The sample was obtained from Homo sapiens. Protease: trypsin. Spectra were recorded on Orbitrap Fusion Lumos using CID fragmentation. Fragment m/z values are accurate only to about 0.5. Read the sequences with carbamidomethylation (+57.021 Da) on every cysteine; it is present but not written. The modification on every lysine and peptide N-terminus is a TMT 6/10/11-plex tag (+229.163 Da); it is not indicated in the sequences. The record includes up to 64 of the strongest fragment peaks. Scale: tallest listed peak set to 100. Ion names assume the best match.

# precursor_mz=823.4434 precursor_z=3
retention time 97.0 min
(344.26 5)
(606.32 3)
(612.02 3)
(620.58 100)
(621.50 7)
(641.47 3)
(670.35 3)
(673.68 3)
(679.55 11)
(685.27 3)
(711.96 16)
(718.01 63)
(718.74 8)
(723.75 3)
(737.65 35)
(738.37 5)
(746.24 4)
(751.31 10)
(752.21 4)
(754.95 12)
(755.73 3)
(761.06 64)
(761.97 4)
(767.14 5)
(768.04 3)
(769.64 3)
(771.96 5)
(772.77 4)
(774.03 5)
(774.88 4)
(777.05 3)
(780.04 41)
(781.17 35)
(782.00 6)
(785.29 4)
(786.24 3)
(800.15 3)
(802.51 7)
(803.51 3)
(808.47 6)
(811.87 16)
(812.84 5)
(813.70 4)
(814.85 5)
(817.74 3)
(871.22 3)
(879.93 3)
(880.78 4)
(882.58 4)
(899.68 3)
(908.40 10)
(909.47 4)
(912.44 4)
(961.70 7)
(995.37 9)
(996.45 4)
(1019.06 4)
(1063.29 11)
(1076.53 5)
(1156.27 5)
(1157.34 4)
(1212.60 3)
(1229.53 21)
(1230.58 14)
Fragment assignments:
- 908.40: y8
- 995.37: y9 +S
- 1229.53: y11 +PH
- 1063.29: y17^2
- 344.26: b1 +N
- 882.58: b6
- 620.58: b7^2 +K
- 737.65: b9^2 +PH
- 961.70: b13^2
- 679.55: b14^3 +N
- 718.01: b15^3 +D
- 761.06: b16^3 +E
- 780.04: b17^3 +G
- 751.31: b5-H2O
- 754.95: b16-H2O^3
- 752.21: b5-H2O M+1
- 909.47: y8 M+1
- 996.45: y9 M+1
- 1230.58: y11 M+1
Assignment: NPQSILKPHSPTYNDEGL [very high]
Precursor error: -1.2 ppm | Intensity explained: 64% | Cleavages seen: 10 of 17 | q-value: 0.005 | Source protein: Ubiquinol-cytochrome c reductase complex assembly factor 1 (UQCC1, Q9NVA1) | Protein positions: 282-299 | Species: Homo sapiens | Measured neutral mass: 2467.308 Da